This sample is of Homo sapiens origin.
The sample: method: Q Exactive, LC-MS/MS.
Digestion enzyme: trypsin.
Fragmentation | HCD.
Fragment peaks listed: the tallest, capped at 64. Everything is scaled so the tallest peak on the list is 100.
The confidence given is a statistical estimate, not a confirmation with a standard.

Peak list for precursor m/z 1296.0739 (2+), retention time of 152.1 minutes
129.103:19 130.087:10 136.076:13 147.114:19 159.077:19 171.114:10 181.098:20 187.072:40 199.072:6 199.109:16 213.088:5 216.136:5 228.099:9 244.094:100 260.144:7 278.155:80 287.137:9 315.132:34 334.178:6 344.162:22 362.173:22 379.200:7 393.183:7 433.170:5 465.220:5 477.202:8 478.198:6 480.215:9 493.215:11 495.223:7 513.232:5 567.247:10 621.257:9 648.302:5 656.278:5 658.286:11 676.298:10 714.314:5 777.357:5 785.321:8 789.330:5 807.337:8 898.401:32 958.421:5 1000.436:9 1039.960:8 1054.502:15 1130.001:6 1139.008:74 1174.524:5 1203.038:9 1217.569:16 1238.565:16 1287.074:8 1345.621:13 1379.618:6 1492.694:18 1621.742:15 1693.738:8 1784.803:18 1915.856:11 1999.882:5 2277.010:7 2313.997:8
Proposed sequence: DAGAPTYMYEFQYRPSFSSDMK
How sure: high
Modified residues: none
Theoretical neutral mass: 2590.1145 Da
Explained intensity: 91%
Measured neutral mass: 2590.133 Da
Residues the ladder does not order: P5-T6, P15-S16
Fragment ions:
147.114	y1
278.155	y2
393.183	y3
480.215	y4
567.247	y5
714.314	y6
898.401	y8
1054.502	y9
1217.569	y10
1345.621	y11
1492.694	y12
1621.742	y13
1784.803	y14
1915.856	y15
958.421	y15^2
1039.960	y16^2
2277.010	y18
1139.008	y18^2
1174.524	y19^2
1203.038	y20^2
1238.565	y21^2
187.072	b2
244.094	b3
315.132	b4
513.232	b6
676.298	b7
807.337	b8
1693.738	b14
2313.997	b20
129.103	y1-H2O
130.087	y1-NH3
260.144	y2-H2O
1130.001	y18-H2O^2
495.223	b6-H2O
658.286	b7-H2O
789.330	b8-H2O
159.077	a2
287.137	a4
648.302	a7
1287.074	prec-H2O^2
171.114	internal PT-CO
181.098	internal PT-H2O
199.109	internal PT
344.162	internal PTY-H2O
362.173	internal PTY
493.215	internal PTYM
621.257	internal PSFSSD
656.278	internal PTYMY
785.321	internal PTYMYE
136.076	imm Y